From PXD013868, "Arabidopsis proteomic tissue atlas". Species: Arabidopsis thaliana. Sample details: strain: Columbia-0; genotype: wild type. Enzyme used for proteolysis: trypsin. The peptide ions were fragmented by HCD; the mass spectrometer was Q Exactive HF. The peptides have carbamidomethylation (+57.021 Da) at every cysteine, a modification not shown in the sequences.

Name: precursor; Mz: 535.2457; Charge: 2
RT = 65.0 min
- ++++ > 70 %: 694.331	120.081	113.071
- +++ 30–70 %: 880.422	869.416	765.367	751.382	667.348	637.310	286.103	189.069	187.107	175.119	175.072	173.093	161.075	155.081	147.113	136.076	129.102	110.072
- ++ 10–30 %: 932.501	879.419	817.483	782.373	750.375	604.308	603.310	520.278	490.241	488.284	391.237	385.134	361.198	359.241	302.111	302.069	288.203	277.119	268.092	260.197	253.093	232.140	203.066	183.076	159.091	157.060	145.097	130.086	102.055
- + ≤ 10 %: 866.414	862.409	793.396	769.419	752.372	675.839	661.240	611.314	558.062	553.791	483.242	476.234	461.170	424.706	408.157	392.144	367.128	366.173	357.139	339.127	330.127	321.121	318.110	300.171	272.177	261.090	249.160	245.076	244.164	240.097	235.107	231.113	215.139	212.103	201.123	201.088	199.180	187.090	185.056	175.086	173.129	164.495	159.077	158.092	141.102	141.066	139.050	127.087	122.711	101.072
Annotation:
y1 +K	147.113
y2 +L	260.197
y3 +M	391.237
y4 +E	520.278
y5 +F	667.348
y6 +D	782.373
b2 +EA	201.088
y1-H2O	129.102
y1-NH3	130.086
b2-H2O	183.076
b4-H2O	385.134
b6-H2O	661.240
a1	102.055
a2	173.093
int DFE	392.144
int FEM	408.157
immonium F	120.081
Proposed peptides: {"EASDFEMLK": 0.99}
Modifications: none; Error: -2.7 ppm; Cleavages seen: 7 of 8; From protein: DDB1- and CUL4-associated factor homolog 1 (DCAF1, Q9M086); Protein positions: 183-191; Protein's organism: Arabidopsis thaliana; Order not shown by the fragments: E1-A2